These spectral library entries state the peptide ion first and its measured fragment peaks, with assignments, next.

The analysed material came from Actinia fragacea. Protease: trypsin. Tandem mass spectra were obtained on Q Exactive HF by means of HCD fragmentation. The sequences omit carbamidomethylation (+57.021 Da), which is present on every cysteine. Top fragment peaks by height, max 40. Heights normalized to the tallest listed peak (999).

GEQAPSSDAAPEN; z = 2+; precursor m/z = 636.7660
[
m/z 101.071 intensiteit 237 (imm Q)
m/z 110.071 intensiteit 65
m/z 112.050 intensiteit 53
m/z 129.102 intensiteit 186
m/z 133.060 intensiteit 233 (y1)
m/z 136.075 intensiteit 79
m/z 147.112 intensiteit 70
m/z 159.076 intensiteit 55 (a2)
m/z 187.070 intensiteit 166 (b2)
m/z 199.107 intensiteit 180 (PE-CO internal)
m/z 200.102 intensiteit 58 (QA internal)
m/z 227.101 intensiteit 508 (PE internal)
m/z 233.127 intensiteit 60
m/z 244.091 intensiteit 127 (y2-H2O)
m/z 244.128 intensiteit 52
m/z 244.164 intensiteit 57
m/z 258.107 intensiteit 55 (EQ internal)
m/z 261.154 intensiteit 135
m/z 262.102 intensiteit 79 (y2)
m/z 315.128 intensiteit 347 (b3)
m/z 341.143 intensiteit 133 (y3-H2O)
m/z 342.128 intensiteit 84 (y3-NH3)
m/z 359.154 intensiteit 999 (y3)
m/z 369.137 intensiteit 62 (b4-NH3)
m/z 376.180 intensiteit 60
m/z 386.164 intensiteit 136 (b4)
m/z 387.148 intensiteit 147 (PSSD internal)
m/z 430.191 intensiteit 110 (y4)
m/z 440.175 intensiteit 72
m/z 458.185 intensiteit 96 (PSSDA internal)
m/z 473.232 intensiteit 133
m/z 501.228 intensiteit 72 (y5)
m/z 511.211 intensiteit 85
m/z 529.222 intensiteit 234 (PSSDAA internal)
m/z 618.284 intensiteit 82
m/z 619.268 intensiteit 62
m/z 805.365 intensiteit 55
m/z 887.370 intensiteit 96 (y9)
m/z 914.380 intensiteit 67 (b10)
m/z 972.517 intensiteit 69
]
P(correct): 0.99

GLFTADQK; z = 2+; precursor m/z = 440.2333
[
m/z 101.071 intensiteit 53 (imm Q)
m/z 104.053 intensiteit 76
m/z 120.081 intensiteit 999 (imm F)
m/z 129.103 intensiteit 166 (y1-H2O)
m/z 130.087 intensiteit 65 (y1-NH3)
m/z 136.076 intensiteit 102
m/z 143.118 intensiteit 937 (a2)
m/z 147.113 intensiteit 116 (y1)
m/z 171.113 intensiteit 189 (b2)
m/z 171.150 intensiteit 98
m/z 173.092 intensiteit 42 (TA internal)
m/z 175.119 intensiteit 52
m/z 176.107 intensiteit 56
m/z 185.165 intensiteit 43
m/z 201.123 intensiteit 42
m/z 221.129 intensiteit 115 (FT-CO internal)
m/z 231.113 intensiteit 38 (FT-H2O internal)
m/z 233.096 intensiteit 52
m/z 233.165 intensiteit 46
m/z 240.135 intensiteit 44
m/z 249.124 intensiteit 107 (FT internal)
m/z 257.161 intensiteit 113 (y2-H2O)
m/z 258.145 intensiteit 235 (y2-NH3)
m/z 261.091 intensiteit 83
m/z 275.172 intensiteit 242 (y2)
m/z 343.234 intensiteit 39
m/z 388.230 intensiteit 44
m/z 390.198 intensiteit 114 (y3)
m/z 435.187 intensiteit 40 (FTAD internal)
m/z 461.236 intensiteit 240 (y4)
m/z 482.228 intensiteit 38
m/z 504.740 intensiteit 50
m/z 519.270 intensiteit 74
m/z 562.283 intensiteit 386 (y5)
m/z 572.269 intensiteit 41
m/z 618.344 intensiteit 82
m/z 681.356 intensiteit 149
m/z 691.340 intensiteit 75 (y6-H2O)
m/z 709.351 intensiteit 326 (y6)
m/z 747.382 intensiteit 42
]
P(correct): 0.99